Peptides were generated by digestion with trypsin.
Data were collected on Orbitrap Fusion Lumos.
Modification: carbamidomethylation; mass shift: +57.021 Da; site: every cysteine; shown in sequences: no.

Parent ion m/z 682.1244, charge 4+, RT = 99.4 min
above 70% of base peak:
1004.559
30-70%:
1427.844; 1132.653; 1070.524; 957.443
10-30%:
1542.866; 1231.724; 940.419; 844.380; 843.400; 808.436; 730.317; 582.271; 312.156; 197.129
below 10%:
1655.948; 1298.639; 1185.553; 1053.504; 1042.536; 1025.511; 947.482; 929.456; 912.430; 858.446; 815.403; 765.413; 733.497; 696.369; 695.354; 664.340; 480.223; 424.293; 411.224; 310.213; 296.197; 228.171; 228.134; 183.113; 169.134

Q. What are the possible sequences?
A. LNYSHDINILDPVVKPVLIGCFAK
Assignment confidence: 0.99

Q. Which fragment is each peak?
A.
183.11,y3^2+
582.27,y5
695.35,y6
808.44,y7
1004.56,y9
1132.65,y10
1231.72,y11
1427.84,y13
1542.87,y14
1655.95,y15
228.13,b2
730.32,b6
843.40,b7
957.44,b8
1070.52,b9
1298.64,b11
940.42,b8-NH3
1053.50,b9-NH3
815.40,a7
1042.54,a9
169.13,internal PV-CO
197.13,internal PV
228.17,internal VK
296.20,internal PVV
310.21,internal PVL
312.16,internal DPV
411.22,internal DPVV
424.29,internal PVVK
480.22,internal HDIN

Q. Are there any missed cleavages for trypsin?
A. None present.